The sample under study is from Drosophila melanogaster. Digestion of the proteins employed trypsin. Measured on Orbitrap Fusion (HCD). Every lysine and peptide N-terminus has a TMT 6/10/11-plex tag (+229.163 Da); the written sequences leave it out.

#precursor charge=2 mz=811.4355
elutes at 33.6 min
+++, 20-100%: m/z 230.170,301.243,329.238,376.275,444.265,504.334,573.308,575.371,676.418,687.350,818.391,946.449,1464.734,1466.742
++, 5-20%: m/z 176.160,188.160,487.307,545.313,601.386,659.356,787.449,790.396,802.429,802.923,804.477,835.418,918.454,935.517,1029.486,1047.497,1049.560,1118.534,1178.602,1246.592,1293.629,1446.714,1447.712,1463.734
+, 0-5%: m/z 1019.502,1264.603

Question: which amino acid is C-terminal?
Lysine (K)

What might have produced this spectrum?
  VDENMQTAQK (confidence 99%)

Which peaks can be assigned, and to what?
* 376.275 = y1
* 504.334 = y2
* 575.371 = y3
* 676.418 = y4
* 804.477 = y5
* 935.517 = y6
* 1049.560 = y7
* 1178.602 = y8
* 1293.629 = y9
* 329.238 = b1
* 444.265 = b2
* 573.308 = b3
* 687.350 = b4
* 818.391 = b5
* 946.449 = b6
* 1047.497 = b7
* 1118.534 = b8
* 1246.592 = b9
* 487.307 = y2-17
* 787.449 = y5-17
* 1029.486 = b7-18
* 301.243 = a1
* 545.313 = a3
* 659.356 = a4
* 790.396 = a5
* 918.454 = a6
* 1019.502 = a7
* 802.429 = precursor-18(2+)
* 802.923 = precursor-17(2+)
* 230.170 = cleaved tag

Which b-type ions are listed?
b1, b2, b3, b4, b5, b6, b7, b8 and b9.

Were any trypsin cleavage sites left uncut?
No.

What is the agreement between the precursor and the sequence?
The expected m/z is 811.4346, making the error +1.1 ppm.

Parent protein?
Glutamate--cysteine ligase (Gclc, Q9W3K5), residues 460 to 469.